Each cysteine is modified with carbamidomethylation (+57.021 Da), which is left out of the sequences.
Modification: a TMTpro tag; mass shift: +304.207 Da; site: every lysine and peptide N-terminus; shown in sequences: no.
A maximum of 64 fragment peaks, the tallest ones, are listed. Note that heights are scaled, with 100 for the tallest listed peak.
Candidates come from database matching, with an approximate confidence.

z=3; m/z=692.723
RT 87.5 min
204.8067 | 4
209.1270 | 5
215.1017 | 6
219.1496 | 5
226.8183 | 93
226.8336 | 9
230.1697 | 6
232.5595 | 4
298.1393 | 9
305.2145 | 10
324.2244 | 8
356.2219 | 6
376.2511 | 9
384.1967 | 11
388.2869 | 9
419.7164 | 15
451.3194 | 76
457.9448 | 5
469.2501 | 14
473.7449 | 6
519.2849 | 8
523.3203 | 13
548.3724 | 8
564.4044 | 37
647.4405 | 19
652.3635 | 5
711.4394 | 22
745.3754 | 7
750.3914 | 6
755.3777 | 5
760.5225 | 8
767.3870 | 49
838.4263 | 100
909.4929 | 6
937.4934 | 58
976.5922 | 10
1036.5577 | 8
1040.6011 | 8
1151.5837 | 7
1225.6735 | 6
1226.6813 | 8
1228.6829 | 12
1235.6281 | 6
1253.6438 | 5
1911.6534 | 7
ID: AFEDAVVDTLM[+15.9949]IK (confident)
Elemental formula: C81[13C]14H156N16[15N]4O28S | Calculated monoisotopic mass: 2075.1470 Da | Bonds covered: 11 of 12
Marked peaks:
204.8067 | 4 = ?
209.1270 | 5 = ?
215.1017 | 6 = int. VD
219.1496 | 5 = ?
226.8183 | 93 = ?
226.8336 | 9 = ?
230.1697 | 6 = ?
232.5595 | 4 = ?
298.1393 | 9 = ?
305.2145 | 10 = intact tag
324.2244 | 8 = y3-CH4SO 2+
356.2219 | 6 = y3 2+
376.2511 | 9 = b1
384.1967 | 11 = ?
388.2869 | 9 = ?
419.7164 | 15 = ?
451.3194 | 76 = y1
457.9448 | 5 = ?
469.2501 | 14 = ?
473.7449 | 6 = ?
519.2849 | 8 = ?
523.3203 | 13 = b2
548.3724 | 8 = ?
564.4044 | 37 = y2
647.4405 | 19 = y3-CH4SO
652.3635 | 5 = b3
711.4394 | 22 = y3
745.3754 | 7 = ?
750.3914 | 6 = ?
755.3777 | 5 = ?
760.5225 | 8 = y4-CH4SO
767.3870 | 49 = b4
838.4263 | 100 = b5
909.4929 | 6 = a6
937.4934 | 58 = b6
976.5922 | 10 = y6-CH4SO
1036.5577 | 8 = b7
1040.6011 | 8 = y6
1151.5837 | 7 = b8
1225.6735 | 6 = ?
1226.6813 | 8 = ?
1228.6829 | 12 = ?
1235.6281 | 6 = ?
1253.6438 | 5 = ?
1911.6534 | 7 = ?

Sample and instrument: Proteins were subjected to digestion with trypsin. Acquired on Orbitrap Fusion Lumos.